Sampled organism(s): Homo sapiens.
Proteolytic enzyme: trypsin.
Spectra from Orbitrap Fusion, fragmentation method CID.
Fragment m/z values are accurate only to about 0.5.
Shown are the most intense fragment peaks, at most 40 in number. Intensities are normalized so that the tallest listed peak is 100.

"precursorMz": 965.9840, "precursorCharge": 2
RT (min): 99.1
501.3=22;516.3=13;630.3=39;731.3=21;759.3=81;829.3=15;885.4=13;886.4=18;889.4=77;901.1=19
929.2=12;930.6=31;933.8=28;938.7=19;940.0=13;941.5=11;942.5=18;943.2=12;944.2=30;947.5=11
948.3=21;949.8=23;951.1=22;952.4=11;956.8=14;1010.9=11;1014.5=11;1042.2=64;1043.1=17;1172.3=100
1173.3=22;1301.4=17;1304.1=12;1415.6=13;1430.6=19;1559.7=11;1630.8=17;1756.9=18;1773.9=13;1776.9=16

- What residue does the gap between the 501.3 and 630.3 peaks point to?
  The gap amounts to 129.0; the matching residue is glutamate (E) at residue mass 129.0.

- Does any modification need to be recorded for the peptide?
  Yes, report a TMT 6/10/11-plex tag on the N-terminus.

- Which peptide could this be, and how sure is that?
  (tmt)-AAEEEPGEPFEIVER
Conf.: almost certain
Lower-ranked matches: none

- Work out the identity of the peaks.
  1172.3 = y10, 759.3 = b5, 889.4 = y7, 1042.2 = b8, 630.3 = b4, 1173.3 = y10 13C, 501.3 = b3, 731.3 = a5, 1430.6 = y12, 1756.9 = b14, 1043.1 = b8 13C, 1301.4 = y11, 1630.8 = y14, 956.8 = prec-H2O++, 516.3 = y4, 1415.6 = b11, 885.4 = a7, 1014.5 = a8, 1559.7 = y13

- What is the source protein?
  Ankyrin-2 (ANK2, Q01484), residues 1540 to 1554.

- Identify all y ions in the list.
  y4, y7, y10, y11, y12, y13 and y14.